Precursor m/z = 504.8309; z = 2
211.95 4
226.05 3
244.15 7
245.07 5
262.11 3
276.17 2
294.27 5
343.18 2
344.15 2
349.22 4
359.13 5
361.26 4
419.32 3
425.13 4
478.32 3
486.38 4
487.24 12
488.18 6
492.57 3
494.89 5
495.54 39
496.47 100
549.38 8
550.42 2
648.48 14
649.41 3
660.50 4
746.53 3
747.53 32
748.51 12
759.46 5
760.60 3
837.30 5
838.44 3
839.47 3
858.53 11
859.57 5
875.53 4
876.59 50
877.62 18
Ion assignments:
244.15 b2-H2O
262.11 b2
343.18 b3-H2O
349.22 y3
361.26 b3
478.32 y4
495.54 prec-H2O++
549.38 y5
550.42 y5 iso1
648.48 y6
649.41 y6 iso1
660.50 b6
747.53 y7
748.51 y7 iso1
759.46 b7
760.60 b7 iso1
858.53 b8
876.59 y8
877.62 y8 iso1
Match: K(+4)EVVAEVVK(+4)
Confidence: secure
PTMs: a SILAC label on K1 and a SILAC label on K9; Error: +0.6 ppm; Source protein: H/ACA ribonucleoprotein complex subunit DKC1 (DKC1, O60832); Taxon: Homo sapiens; Neutral mass: 1007.647 Da; Order not shown by the fragments: none

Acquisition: The sample originates from Homo sapiens. The sample: strain: Flp-In T-REx 293; material: cells; time: 3 h induction. The proteins had been digested by trypsin. Spectrometer: LTQ Orbitrap Elite. Fragments were measured at unit resolution, so match them within 0.5 m/z.